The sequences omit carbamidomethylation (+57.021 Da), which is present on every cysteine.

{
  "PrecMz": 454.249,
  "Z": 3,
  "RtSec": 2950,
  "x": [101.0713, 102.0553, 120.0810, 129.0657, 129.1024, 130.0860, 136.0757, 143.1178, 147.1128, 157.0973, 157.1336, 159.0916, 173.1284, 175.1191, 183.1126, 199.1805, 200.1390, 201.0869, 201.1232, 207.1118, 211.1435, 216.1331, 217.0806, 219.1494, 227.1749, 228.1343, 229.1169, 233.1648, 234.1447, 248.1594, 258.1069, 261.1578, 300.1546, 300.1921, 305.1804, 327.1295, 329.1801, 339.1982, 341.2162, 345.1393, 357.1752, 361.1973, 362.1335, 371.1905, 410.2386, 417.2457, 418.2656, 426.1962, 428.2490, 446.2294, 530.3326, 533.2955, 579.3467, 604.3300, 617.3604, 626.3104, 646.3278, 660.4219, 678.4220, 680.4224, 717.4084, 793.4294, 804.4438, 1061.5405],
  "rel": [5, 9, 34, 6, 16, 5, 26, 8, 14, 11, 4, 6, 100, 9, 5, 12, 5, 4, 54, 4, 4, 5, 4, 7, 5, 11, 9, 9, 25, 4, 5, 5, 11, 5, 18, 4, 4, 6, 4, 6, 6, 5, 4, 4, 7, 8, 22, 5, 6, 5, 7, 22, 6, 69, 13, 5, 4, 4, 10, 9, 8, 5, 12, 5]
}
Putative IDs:
1) SIVGAESIADLASK (99%)
Mods: none
Formula: C58H101N15O22
Intensity explained: 68%
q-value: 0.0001
From protein: 6-phosphogluconate dehydrogenase, decarboxylating (PSYICH_LOCUS13550, A0A9P0D8A9)
Location: 52-65
Organism: Psylliodes chrysocephalus
Residues the ladder does not order: S1-I2, G4-A5
Annotation:
- int(GA-CO), 101.0713
- imm(E), 102.0553
- int(GA), 129.0657
- y1-H2O, 129.1024
- y1-NH3, 130.0860
- y1, 147.1128
- int(VG), 157.0973
- a2, 173.1284
- b2-H2O, 183.1126
- int(AE), 201.0869
- b2, 201.1232
- y2-H2O, 216.1331
- int(ES), 217.0806
- int(VGA), 228.1343
- int(DL), 229.1169
- y2, 234.1447
- int(GAE), 258.1069
- int(IAD), 300.1546
- b3, 300.1921
- y3, 305.1804
- b4-H2O, 339.1982
- int(IVGA), 341.2162
- int(GAES), 345.1393
- int(VGAE), 357.1752
- int(ADLA), 371.1905
- b5-H2O, 410.2386
- y4, 418.2656
- b5, 428.2490
- y5, 533.2955
- y6, 604.3300
- b7-H2O, 626.3104
- y7, 717.4084
- y8, 804.4438
- y11, 1061.5405

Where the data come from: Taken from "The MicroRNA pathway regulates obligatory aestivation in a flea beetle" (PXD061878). Organism: Psylliodes chrysocephalus. Conditions of this sample: material: whole body, adult females (pool of 4). Enzyme used for proteolysis: trypsin. Recorded with HCD fragmentation (instrument: Q Exactive).